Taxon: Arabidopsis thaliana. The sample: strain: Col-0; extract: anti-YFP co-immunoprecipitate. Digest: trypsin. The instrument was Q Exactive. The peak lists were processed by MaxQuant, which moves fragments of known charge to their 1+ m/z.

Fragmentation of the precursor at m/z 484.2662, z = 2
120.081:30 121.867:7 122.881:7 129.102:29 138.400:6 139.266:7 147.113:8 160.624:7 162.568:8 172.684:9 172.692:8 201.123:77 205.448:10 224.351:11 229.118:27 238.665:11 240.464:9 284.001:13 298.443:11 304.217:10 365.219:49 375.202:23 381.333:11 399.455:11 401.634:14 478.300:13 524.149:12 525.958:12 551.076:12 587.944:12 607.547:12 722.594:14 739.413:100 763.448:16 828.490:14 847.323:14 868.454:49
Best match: VENFLAFK, strong, 95%
Modifications: none; Elemental formula: C47H70N10O12; Theoretical neutral mass: 966.5175 Da; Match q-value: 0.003; Observed mass: 966.518 Da; Stretches of unproven order: N3-F4, A6-F7
Identified fragments: 147.11 (y1) | 365.22 (y3) | 478.30 (y4) | 739.41 (y6) | 868.45 (y7) | 229.12 (b2) | 129.10 (y1-H2O) | 201.12 (a2) | 375.20 (int NFL) | 120.08 (imm. F)